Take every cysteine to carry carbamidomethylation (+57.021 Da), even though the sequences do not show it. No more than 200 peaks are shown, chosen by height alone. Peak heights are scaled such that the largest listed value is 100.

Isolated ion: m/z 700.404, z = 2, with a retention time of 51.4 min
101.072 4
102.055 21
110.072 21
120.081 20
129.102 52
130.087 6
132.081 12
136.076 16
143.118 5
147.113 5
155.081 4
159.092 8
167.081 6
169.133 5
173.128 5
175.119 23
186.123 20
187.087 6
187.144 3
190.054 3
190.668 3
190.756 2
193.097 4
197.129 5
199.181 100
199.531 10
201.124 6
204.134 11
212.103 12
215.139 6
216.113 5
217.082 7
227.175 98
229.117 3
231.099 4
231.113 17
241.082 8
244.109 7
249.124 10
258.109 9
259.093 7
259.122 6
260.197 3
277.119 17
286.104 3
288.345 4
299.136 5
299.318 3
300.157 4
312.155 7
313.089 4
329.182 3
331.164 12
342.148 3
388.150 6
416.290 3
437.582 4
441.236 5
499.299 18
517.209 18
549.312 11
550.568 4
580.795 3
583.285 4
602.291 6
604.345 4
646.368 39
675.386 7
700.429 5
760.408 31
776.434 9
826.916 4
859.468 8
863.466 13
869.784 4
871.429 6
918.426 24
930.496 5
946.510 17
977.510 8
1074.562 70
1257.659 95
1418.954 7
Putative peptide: ILVPNSTAGMVIGK (confidence 0.99)
PTMs: none
Formula: C62H110N16O18S
Precursor neutral mass: 1398.793 Da
Stretches of unproven order: G9-M10, V11-I12
Peak assignments: y1 147.11, y2 204.13, y4 416.29, y6 604.35, y7 675.39, y8 776.43, y9 863.47, y10 977.51, y11 1074.56, b2 227.18, y1-H2O 129.10, y1-NH3 130.09, y2-H2O 186.12, a2 199.18, int. PNS 299.14

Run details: Sample organism: Schistosoma mansoni. Sample conditions: material: esophageal fragment; time: adult, 45 days after mouse infection. Proteins were cut into peptides with trypsin.